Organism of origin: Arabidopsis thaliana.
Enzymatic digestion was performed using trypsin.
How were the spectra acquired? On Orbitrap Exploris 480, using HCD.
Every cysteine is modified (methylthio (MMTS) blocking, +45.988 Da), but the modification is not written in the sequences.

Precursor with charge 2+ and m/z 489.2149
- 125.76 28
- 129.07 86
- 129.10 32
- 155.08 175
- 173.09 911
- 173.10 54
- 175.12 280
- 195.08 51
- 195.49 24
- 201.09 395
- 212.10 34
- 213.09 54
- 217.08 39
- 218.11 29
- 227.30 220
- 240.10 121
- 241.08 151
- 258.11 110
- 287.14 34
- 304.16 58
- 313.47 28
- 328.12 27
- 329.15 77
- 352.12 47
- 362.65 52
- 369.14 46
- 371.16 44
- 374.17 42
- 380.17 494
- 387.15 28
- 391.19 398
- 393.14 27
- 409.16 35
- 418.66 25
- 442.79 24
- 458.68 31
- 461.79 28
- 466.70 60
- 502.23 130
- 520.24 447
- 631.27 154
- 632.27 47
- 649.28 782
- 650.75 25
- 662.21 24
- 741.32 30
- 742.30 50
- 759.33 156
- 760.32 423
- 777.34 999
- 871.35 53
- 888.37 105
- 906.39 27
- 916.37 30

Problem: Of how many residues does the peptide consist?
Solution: It has 8 residues.

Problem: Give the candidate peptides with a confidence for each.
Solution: AEQEESER 90%

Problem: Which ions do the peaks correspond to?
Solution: 175.12 (y1 +R) | 304.16 (y2 +E) | 391.19 (y3 +S) | 520.24 (y4 +E) | 649.28 (y5 +E) | 777.34 (y6 +Q) | 906.39 (y7 +E) | 201.09 (b2 +AE) | 329.15 (b3 +Q) | 287.14 (y2-NH3) | 374.17 (y3-NH3) | 502.23 (y4-H2O) | 631.27 (y5-H2O) | 759.33 (y6-H2O) | 760.32 (y6-NH3) | 380.17 (y6-H2O++) | 888.37 (y7-H2O) | 173.09 (a2) | 217.08 (int(ES)) | 240.10 (int(EQ-H2O)) | 258.11 (int(EQ)) | 369.14 (int(EQE-H2O)) | 387.15 (int(EQE))

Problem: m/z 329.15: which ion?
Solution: Ion b3 is the peak at m/z 329.15: the first 3 residues (AEQ), charge 1+.

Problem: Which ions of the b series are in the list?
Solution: b2 and b3.